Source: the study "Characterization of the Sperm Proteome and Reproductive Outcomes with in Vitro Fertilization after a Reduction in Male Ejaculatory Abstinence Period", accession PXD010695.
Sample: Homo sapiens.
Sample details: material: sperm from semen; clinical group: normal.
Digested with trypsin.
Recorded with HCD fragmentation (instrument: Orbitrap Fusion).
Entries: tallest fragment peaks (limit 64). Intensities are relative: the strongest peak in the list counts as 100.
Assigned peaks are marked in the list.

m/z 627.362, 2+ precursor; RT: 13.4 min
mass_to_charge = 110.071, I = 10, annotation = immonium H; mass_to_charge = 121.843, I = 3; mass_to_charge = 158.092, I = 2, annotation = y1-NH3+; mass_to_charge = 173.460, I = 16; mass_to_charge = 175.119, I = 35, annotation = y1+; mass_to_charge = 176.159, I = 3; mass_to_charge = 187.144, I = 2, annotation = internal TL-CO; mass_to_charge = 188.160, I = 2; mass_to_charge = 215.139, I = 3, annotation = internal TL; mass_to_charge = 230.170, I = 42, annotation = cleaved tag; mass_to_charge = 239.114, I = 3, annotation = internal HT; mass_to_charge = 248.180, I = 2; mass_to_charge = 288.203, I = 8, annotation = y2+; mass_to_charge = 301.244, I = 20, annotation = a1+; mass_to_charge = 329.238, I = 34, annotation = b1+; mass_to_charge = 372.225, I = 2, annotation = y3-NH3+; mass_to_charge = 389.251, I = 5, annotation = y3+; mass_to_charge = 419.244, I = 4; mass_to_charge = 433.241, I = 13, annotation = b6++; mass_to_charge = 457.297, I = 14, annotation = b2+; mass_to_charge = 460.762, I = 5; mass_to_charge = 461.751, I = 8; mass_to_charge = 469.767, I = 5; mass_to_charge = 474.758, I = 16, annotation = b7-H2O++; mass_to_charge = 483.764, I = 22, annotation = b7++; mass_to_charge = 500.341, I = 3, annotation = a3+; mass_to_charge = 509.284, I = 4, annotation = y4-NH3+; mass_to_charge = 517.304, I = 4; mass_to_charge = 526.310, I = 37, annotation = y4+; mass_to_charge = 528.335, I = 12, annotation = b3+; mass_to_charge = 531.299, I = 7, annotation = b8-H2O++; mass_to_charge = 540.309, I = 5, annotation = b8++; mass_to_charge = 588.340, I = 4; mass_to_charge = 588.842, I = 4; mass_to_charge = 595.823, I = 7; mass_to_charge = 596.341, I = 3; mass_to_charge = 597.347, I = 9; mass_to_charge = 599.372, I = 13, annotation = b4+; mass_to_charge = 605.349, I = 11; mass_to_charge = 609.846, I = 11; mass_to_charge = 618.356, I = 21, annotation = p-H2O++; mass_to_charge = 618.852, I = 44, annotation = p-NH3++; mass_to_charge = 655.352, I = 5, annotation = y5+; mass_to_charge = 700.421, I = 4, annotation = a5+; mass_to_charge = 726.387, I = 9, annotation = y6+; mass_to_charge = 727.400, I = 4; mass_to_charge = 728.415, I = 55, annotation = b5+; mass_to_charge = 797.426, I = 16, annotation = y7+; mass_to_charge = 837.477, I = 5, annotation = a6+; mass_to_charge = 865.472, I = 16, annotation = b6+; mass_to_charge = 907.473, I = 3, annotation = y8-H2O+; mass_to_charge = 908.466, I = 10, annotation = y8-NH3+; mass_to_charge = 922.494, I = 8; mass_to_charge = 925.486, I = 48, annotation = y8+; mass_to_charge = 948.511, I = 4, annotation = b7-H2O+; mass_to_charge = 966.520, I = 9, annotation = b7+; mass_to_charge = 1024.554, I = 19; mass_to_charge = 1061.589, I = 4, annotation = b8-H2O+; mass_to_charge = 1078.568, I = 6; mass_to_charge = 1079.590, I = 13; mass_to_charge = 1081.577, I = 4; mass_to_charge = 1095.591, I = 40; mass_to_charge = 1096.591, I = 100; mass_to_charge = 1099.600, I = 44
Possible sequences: {"[TMT6plex]-VQAAEHTLR": "near certain, 99%"}
Modified residues: a TMT 6/10/11-plex tag on the N-terminus | Calculated monoisotopic mass: 1252.7091 Da | Explained intensity: 62% | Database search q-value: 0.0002 | Source protein: Ubiquitin-like modifier-activating enzyme 5 (UBA5, Q9GZZ9) | Protein positions: 128-136 | Organism: Homo sapiens | Residues whose order the peaks leave open: none